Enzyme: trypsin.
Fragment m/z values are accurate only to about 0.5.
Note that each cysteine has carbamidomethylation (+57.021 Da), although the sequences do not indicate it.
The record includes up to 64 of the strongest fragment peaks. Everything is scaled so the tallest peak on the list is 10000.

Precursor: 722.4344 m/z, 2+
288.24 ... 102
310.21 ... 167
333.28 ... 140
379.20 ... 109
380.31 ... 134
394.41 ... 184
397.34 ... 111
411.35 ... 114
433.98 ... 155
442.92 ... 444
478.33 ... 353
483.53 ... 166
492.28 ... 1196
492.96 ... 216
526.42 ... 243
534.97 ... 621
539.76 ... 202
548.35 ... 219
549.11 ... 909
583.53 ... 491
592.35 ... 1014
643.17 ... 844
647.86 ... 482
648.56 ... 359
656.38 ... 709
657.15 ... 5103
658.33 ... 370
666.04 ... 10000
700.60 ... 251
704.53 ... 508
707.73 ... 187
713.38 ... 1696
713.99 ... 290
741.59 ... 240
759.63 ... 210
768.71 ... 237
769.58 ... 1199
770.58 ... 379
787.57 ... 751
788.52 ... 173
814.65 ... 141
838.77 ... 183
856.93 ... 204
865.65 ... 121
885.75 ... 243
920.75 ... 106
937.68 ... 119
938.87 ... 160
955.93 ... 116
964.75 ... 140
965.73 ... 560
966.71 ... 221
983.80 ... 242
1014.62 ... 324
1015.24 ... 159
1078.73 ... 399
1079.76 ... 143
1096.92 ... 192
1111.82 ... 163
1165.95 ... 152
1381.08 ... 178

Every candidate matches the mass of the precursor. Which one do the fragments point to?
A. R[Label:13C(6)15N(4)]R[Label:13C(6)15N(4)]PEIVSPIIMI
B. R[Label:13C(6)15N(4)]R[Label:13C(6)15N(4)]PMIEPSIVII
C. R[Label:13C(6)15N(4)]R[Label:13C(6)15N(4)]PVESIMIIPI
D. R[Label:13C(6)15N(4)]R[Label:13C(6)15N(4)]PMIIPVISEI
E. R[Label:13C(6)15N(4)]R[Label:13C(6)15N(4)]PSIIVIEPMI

Best fit: D

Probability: 99%
Interpreted peaks:
492.28  b8^2
549.11  b9^2
592.35  b10^2
656.38  b5-H2O
657.15  y6 or b11^2
713.38  precursor-H2O^2
759.63  a6
769.58  b6-H2O
787.57  b6
788.52  b6 13C
965.73  b8-H2O
983.80  b8
1014.62  y9
1078.73  b9-H2O